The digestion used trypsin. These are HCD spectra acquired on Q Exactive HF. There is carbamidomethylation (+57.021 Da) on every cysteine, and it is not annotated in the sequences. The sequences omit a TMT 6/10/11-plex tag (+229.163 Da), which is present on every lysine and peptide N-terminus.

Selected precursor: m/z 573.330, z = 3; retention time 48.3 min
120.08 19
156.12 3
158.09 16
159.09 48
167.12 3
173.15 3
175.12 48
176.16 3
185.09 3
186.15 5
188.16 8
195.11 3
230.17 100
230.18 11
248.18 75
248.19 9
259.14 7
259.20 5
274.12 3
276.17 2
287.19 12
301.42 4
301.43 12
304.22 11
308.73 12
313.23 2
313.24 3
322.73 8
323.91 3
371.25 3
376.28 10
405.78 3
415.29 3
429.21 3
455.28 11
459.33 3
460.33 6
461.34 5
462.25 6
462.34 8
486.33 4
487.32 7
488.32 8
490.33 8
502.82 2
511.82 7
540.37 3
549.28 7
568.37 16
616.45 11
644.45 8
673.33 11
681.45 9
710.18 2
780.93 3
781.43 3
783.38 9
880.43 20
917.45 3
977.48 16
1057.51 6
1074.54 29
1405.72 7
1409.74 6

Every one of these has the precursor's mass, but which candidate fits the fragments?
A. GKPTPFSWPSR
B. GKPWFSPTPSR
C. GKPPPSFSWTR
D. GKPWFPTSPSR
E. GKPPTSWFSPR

Result: C, GKPPPSFSWTR.

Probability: 99%
Fragment ions: immonium F = 120.08, y(1)-NH3 = 158.09, immonium W = 159.09, internal PP-CO = 167.12, y(1) = 175.12, internal PS = 185.09, internal PP = 195.11, cleaved tag = 230.17, y(2)-NH3 = 259.14, a(1) = 259.20, internal SW = 274.12, y(2) = 276.17, b(1) = 287.19, b(2)^2 = 322.73, b(3)^2 = 371.25, internal PPSF = 429.21, y(3) = 462.25, b(6)-H2O^2 = 502.82, b(6)^2 = 511.82, y(4) = 549.28, a(2) = 616.45, b(2) = 644.45, y(6) = 783.38, y(7) = 880.43, y(8) = 977.48, y(9)-NH3 = 1057.51, y(9) = 1074.54